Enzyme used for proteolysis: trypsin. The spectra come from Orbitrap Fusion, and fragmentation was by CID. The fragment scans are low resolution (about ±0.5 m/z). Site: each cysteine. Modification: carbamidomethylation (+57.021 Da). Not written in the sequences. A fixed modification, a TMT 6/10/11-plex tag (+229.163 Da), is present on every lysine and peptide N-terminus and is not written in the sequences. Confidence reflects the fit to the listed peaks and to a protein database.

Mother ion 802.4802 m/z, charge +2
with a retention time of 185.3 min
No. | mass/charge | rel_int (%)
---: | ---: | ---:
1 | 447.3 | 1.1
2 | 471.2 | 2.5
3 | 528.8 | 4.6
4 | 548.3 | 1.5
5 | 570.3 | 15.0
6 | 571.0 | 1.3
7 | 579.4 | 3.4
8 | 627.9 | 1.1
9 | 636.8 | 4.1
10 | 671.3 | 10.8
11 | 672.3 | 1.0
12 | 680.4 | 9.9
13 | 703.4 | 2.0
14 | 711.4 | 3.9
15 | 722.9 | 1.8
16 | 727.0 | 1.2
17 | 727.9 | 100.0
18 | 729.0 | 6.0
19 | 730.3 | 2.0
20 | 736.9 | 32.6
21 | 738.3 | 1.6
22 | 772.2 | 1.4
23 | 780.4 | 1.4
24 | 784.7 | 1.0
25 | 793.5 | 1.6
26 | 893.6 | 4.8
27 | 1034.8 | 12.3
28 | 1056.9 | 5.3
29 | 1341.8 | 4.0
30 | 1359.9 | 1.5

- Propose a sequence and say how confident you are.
  AGLVPLLYTDSIL (near certain)

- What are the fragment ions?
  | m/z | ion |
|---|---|
| 447.3 | y4 |
| 471.2 | b3 |
| 548.3 | y5 |
| 570.3 | b4 |
| 711.4 | y6 |
| 893.6 | b7 |
| 1034.8 | y9 |
| 1056.9 | b8 |
| 1341.8 | b11-H2O |

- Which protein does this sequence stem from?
  E3 ubiquitin-protein ligase HERC2 (PAPYR_6903, A0ABQ8UH86), residues 935 to 947.

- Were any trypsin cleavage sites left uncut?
  No missed cleavages.

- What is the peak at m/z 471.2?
  The ion b3 accounts for m/z 471.2: the first 3 residues (AGL), charge 1+.

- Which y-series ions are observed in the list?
  y4, y5, y6 and y9.